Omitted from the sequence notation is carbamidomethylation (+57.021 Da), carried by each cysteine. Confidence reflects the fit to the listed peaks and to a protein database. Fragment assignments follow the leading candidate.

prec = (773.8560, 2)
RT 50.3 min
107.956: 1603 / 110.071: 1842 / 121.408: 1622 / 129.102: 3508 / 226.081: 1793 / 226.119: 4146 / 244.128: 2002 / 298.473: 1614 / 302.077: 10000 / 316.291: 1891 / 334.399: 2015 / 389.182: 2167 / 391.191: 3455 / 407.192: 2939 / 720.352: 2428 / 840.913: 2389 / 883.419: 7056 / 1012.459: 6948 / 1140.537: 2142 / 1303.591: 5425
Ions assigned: [(391.191, "y(3) +SER"), (720.352, "y(6) +ITD"), (883.419, "y(7) +Y"), (1012.459, "y(8) +E"), (1140.537, "y(9) +Q"), (1303.591, "y(10) +Y"), (244.128, "b(2) +DK"), (407.192, "b(3) +Y"), (226.119, "b(2)-H2O"), (389.182, "b(3)-H2O")]
Sequence: DKYQEYITDSER 99%
Modifications: none
Elemental formula: C66H99N17O26
Calculated mass: 1545.6947 Da
Error: +1.8 ppm
Explained intensity: 58%
Neutral mass: 1545.697 Da

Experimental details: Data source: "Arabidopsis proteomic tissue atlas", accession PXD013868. Biological source: Arabidopsis thaliana. Sample details: strain: Columbia-0; genotype: wild type. Enzyme: trypsin. MS instrument: Q Exactive HF | fragmentation: HCD.